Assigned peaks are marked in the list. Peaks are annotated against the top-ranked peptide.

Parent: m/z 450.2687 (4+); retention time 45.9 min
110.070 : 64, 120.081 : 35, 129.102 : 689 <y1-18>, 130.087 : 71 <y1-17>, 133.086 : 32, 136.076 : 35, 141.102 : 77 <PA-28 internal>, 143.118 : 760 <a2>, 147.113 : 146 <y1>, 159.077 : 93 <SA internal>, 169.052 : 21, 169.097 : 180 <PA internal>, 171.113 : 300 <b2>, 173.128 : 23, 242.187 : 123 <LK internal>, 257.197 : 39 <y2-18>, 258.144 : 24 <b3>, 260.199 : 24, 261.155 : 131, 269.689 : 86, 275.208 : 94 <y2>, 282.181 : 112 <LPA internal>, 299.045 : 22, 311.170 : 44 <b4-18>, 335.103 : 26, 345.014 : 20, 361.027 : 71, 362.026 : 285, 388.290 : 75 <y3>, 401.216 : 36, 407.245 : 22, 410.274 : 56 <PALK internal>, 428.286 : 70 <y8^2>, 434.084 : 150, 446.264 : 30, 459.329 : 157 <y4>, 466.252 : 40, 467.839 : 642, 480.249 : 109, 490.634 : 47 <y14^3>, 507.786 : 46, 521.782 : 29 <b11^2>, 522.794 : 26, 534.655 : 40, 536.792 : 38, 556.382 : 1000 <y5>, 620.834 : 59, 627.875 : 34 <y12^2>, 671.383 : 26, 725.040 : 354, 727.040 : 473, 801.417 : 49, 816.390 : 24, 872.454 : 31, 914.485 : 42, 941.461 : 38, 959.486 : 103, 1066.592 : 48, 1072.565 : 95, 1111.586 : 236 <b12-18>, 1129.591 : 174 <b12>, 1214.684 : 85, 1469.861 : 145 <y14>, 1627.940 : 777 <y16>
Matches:
#1 AVSASKERGGVSLPALKK, probability 0.99
Formula: C78H140N24O24 | Precursor mass error: -0.9 ppm | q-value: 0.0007 | Observed mass: 1797.046 Da

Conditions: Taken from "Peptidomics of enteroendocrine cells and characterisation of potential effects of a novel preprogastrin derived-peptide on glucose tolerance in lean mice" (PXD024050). Origin (species): Mus musculus. Peptidomics of mouse enteroendocrine cells (FACS-purified NeuroD1/YFP-positive cells), gastrointestinal tissue and primary intestinal culture supernatants to identify novel gut-derived peptides. Designs include regional comparison along the gut, basal versus forskolin/IBMX/glucose-stimulated secretion, and lean versus high fat diet-fed mice. Selected candidate peptides were then tested in vivo for effects on glucose tolerance. No enzymatic digestion preceded the measurement of these peptides. The spectra were recorded on Q Exactive.